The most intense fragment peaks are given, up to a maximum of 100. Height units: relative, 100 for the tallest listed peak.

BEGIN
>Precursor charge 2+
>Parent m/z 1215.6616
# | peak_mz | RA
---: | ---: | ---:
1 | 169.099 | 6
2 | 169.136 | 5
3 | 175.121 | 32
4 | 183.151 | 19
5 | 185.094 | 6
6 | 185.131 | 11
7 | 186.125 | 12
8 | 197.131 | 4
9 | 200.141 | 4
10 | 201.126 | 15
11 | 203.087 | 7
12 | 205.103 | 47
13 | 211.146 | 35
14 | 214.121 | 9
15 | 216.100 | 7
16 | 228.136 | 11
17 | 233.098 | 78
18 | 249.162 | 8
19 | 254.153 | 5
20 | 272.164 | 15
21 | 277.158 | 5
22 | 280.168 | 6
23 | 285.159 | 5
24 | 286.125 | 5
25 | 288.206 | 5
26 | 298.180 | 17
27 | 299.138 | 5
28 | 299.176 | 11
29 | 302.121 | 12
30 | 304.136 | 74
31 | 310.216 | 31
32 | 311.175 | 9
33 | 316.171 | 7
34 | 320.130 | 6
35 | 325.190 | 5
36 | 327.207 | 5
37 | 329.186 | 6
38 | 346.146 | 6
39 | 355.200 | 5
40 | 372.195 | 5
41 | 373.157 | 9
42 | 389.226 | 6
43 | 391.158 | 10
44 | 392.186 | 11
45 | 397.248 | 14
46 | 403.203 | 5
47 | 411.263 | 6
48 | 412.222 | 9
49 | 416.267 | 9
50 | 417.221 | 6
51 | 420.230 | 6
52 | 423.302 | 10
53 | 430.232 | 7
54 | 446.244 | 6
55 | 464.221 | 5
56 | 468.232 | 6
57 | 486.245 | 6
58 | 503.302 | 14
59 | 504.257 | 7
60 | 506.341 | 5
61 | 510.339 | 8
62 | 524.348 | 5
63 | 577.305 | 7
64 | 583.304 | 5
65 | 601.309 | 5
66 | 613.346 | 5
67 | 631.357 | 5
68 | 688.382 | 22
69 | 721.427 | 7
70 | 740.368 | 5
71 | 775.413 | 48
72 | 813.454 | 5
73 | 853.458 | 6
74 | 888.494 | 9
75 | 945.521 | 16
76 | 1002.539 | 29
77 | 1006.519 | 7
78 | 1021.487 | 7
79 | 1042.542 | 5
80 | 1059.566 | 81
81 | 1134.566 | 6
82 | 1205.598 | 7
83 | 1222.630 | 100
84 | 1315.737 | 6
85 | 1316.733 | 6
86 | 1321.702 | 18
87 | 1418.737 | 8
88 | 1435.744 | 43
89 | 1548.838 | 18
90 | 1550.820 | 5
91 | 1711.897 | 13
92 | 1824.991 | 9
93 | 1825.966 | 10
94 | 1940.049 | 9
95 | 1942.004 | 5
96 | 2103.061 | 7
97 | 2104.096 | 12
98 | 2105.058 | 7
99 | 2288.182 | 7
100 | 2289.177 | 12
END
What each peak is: none
Rank 1: unidentified
Neutral mass: 2429.309 Da

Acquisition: Sampled organism(s): Borreliella burgdorferi. Recorded for this sample: strain: B31; time: stationary phase; method: Q Exactive.